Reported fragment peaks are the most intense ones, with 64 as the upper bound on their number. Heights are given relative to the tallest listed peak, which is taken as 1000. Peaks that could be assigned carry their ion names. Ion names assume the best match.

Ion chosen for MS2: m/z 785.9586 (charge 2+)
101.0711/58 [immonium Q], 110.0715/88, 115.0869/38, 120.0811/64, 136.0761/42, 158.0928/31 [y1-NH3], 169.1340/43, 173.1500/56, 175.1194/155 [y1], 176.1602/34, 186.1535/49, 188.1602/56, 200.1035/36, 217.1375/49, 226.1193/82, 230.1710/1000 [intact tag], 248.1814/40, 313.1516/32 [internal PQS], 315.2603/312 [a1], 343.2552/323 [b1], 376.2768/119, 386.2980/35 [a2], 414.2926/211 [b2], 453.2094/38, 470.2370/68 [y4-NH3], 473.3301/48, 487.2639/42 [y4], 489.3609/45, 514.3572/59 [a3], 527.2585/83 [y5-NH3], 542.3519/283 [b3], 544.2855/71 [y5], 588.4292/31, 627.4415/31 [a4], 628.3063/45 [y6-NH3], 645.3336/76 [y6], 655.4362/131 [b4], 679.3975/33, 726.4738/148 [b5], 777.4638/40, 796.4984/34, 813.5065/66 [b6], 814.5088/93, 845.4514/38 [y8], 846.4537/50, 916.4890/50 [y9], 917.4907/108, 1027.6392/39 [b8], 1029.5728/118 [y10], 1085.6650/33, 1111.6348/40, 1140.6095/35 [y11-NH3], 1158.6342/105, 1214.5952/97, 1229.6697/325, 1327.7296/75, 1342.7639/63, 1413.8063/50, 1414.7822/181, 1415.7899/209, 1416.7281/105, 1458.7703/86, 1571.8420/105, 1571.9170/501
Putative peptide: (tmt)-IAQLASITGPQSR - 0.99
Error: -1.0 ppm
Share of listed intensity explained: 52%
Backbone bonds with an ion: 10 of 12
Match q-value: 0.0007
Taxon: Homo sapiens
Residues whose order the peaks leave open: P10-S12

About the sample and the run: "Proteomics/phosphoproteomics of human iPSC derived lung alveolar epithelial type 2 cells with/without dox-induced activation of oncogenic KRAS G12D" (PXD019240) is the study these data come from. Organism(s): Homo sapiens. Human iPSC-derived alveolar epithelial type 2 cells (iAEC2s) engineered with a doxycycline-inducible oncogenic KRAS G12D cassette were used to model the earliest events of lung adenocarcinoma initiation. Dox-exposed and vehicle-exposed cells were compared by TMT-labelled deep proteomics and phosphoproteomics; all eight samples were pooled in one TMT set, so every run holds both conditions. Experimental condition: strain: iPSC line with NKX2-1 GFP and SFTPC tdTomato reporters; material: iPSC-derived alveolar epithelial type 2 cells; genotype: doxycycline-inducible KRAS G12D in AAVS1; extract: whole proteome; tmt mix: doxycycline vs vehicle. For digestion, trypsin was used. These spectra were measured on Q Exactive HF-X. Processing: isotope clusters collapsed and converted to charge 1; other peaks left as measured.